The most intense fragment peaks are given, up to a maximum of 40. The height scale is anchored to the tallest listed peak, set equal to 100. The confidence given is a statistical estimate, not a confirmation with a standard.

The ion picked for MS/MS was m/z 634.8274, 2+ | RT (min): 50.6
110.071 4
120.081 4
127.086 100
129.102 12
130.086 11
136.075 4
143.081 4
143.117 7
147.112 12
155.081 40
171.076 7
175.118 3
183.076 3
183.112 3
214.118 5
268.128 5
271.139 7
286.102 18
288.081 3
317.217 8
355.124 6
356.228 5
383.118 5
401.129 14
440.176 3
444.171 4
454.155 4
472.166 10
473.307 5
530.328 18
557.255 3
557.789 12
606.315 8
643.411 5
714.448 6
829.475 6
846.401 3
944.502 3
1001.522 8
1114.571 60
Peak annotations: 147.112 [y1] | 317.217 [y3] | 473.307 [y5] | 530.328 [y6] | 643.411 [y7] | 714.448 [y8] | 829.475 [y9] | 944.502 [y10] | 1001.522 [y11] | 1114.571 [y12] | 557.789 [y12^2] | 606.315 [y13^2] | 155.081 [b2] | 268.128 [b3] | 440.176 [b5] | 129.102 [y1-H2O] | 130.086 [y1-NH3] | 127.086 [a2] | 143.081 [internal-P[+15.9949]G-CO] | 171.076 [internal-P[+15.9949]G] | 214.118 [internal-GGV] | 271.139 [internal-GGVG] | 286.102 [internal-P[+15.9949]GD] | 288.081 [internal-GDD] | 401.129 [internal-P[+15.9949]GDD] | 472.166 [internal-P[+15.9949]GDDA]
Putative peptide: GPP[+15.9949]GDDAIGGVGIK (fairly high)
Precursor error: -0.5 ppm
Explained intensity: 87%
Backbone bonds with an ion: 11 of 13
From protein: BMA-DPY-7 (bma-dpy-7.1, A0A0I9N804)
Organism: Brugia malayi
Neutral mass: 1267.640 Da

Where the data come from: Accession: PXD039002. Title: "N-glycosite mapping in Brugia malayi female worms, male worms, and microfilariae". The material is from Brugia malayi. Experimental condition: material: microfilariae; time: microfilariae; treatment: PNGase F deglycosylation in 18O water; extract: total tryptic peptides (no enrichment). The proteins were cleaved with trypsin. Acquisition: HCD on Q Exactive.